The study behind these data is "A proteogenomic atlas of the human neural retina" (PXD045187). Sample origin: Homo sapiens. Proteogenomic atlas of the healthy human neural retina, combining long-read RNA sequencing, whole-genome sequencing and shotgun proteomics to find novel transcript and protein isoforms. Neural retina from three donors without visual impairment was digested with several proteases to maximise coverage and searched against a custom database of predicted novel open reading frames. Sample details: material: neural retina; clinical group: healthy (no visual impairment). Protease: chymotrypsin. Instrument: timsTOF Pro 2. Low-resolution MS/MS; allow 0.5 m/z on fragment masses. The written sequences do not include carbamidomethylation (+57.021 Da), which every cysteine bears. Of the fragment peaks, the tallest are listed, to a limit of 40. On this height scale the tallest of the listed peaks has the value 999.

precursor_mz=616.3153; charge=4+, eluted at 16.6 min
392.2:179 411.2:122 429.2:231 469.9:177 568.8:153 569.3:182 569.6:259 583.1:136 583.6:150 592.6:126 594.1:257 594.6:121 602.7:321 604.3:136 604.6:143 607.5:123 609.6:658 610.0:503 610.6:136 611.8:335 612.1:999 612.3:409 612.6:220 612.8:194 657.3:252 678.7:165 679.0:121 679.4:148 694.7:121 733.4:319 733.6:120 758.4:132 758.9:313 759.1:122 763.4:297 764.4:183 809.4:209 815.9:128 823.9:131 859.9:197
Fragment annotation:
- 612.1: precursor-H2O++++
- 602.7: b16+++
- 733.4: y20+++
- 763.4: y14++
- 657.3: y6
- 429.2: y4
- 809.4: b7
- 592.6: y11++
- 411.2: y4-H2O
ID: HKDFPIAKGERQSPVDIDTHTA (90%)
Calculated monoisotopic mass: 2461.2350 Da; Precursor error: -1.2 ppm; Cleavages seen: 6 of 21; From protein: Carbonic anhydrase 2 (CA2, P00918); Location: 17-38; Organism: Homo sapiens; Measured neutral mass: 2461.232 Da; Termini: one end was not made by the enzyme